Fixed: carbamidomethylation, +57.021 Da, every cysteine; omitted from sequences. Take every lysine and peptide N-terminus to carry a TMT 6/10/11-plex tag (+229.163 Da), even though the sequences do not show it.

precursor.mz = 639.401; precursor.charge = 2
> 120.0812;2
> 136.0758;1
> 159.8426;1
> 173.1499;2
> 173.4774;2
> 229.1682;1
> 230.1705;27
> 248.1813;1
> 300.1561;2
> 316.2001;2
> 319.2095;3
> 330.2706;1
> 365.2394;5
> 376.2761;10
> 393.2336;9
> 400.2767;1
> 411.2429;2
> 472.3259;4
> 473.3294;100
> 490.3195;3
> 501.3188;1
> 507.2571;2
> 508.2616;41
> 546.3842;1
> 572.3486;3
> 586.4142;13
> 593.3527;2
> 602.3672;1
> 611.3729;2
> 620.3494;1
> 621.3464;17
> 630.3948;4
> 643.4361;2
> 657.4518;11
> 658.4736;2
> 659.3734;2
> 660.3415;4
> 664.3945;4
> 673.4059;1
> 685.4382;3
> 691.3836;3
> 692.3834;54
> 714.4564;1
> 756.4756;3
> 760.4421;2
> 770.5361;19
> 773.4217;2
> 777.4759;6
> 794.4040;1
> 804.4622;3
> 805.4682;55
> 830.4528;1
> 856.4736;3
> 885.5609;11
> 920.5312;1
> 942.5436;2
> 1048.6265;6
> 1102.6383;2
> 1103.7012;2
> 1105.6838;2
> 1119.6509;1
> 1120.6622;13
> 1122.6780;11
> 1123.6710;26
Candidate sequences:
- YDLAIPK, 99%
Modified residues: only the fixed ones
Molecular formula: C55[13C]8H102N10[15N]2O15
Intensity explained: 73%
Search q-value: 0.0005
Marked peaks: 136.0758 is Imm-Y, 230.1705 is whole tag, 300.1561 is DLA internal, 365.2394 is a1, 376.2761 is y1, 393.2336 is b1, 473.3294 is y2, 508.2616 is b2, 586.4142 is y3, 593.3527 is a3, 621.3464 is b3, 630.3948 is precursor-H2O 2+, 657.4518 is y4, 692.3834 is b4, 770.5361 is y5, 777.4759 is a5, 805.4682 is b5, 885.5609 is y6

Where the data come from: The specimen is from Chlamydomonas reinhardtii. Conditions of this sample: material: extracellular vesicles from culture medium. Peptides were generated by digestion with trypsin. Measured on Orbitrap Fusion (HCD).